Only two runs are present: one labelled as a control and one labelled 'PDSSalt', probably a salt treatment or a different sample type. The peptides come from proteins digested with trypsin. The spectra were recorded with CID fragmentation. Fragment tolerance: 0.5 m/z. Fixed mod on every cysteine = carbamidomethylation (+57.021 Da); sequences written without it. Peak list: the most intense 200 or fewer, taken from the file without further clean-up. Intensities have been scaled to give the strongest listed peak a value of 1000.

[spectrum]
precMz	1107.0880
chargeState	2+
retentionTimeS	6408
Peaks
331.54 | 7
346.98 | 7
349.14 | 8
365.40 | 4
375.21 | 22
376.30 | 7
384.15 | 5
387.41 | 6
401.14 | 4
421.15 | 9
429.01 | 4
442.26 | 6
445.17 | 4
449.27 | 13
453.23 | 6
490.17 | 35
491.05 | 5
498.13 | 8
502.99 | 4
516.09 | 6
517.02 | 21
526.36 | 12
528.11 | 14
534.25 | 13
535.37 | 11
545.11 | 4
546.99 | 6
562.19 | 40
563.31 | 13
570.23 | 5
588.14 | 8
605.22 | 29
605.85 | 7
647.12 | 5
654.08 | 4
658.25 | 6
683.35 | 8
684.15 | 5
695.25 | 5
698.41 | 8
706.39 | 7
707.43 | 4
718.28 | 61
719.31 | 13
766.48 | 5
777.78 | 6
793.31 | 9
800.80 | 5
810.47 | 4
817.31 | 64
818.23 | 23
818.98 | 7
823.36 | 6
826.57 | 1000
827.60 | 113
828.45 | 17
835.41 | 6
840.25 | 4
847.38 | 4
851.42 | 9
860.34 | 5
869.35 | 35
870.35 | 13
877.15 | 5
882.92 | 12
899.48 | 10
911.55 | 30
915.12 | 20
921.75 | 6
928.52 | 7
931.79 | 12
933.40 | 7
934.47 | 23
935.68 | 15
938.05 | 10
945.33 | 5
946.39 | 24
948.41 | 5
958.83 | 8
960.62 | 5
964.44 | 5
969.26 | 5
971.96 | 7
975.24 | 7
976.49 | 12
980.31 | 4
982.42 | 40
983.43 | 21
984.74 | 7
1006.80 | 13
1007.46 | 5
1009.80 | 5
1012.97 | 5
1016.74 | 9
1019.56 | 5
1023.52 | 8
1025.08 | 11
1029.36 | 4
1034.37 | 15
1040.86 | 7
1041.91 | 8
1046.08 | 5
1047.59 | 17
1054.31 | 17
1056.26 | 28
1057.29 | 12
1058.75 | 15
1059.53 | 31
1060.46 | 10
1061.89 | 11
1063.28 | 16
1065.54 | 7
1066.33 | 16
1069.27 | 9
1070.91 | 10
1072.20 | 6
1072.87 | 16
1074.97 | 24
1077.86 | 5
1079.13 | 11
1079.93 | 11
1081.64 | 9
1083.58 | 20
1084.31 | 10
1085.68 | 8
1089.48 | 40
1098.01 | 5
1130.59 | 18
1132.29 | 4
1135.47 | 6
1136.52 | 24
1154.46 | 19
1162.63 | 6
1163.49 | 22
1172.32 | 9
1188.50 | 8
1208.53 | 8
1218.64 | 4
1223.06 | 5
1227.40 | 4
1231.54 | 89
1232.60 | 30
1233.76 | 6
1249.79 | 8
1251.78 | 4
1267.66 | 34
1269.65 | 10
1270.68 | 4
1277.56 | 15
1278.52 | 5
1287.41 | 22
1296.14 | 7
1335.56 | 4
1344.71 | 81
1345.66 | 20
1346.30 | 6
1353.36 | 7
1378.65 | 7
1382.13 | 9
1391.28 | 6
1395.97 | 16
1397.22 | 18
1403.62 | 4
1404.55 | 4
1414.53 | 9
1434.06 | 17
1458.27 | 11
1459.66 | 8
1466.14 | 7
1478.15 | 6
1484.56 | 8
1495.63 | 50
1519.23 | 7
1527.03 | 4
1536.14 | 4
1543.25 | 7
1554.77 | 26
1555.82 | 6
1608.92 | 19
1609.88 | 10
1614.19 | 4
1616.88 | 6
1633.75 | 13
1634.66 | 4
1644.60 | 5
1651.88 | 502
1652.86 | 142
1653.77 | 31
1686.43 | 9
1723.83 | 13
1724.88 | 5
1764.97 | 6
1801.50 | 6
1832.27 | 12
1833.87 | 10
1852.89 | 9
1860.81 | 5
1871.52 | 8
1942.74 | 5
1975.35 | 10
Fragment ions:
mz,ion
375.21,y3
376.30,y3 iso1
490.17,y4
491.05,y4 iso1
562.19,b5
563.31,b5 iso1
605.22,y5
718.28,y6
719.31,y6 iso1
817.31,y7
818.23,y7 iso1
826.57,y15^2+
869.35,b8
870.35,b8 iso1
911.55,y17^2+
946.39,y8
982.42,b9
983.43,b9 iso1
1059.53,y9
1060.46,y9 iso1
1136.52,b11-H2O
1231.54,y11
1232.60,y11 iso1
1267.66,b12
1344.71,y12
1345.66,y12 iso1
1495.63,b14
1554.77,y14
1555.82,y14 iso1
1651.88,y15
1652.86,y15 iso1
Proposed peptide: FDEGLPPILTALEVLDN[Deamidated]SIR
Probability: 98%
Other possibilities: none close
Theoretical neutral mass: 2212.1627 Da
Error: -0.6 ppm
Share of listed intensity explained: 61%
Bond coverage: 12 of 19
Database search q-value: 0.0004
Precursor neutral mass: 2212.161 Da
Residues whose order the peaks leave open: F1-E3, G4-L5, P7-I8, T10-A11, S18-R20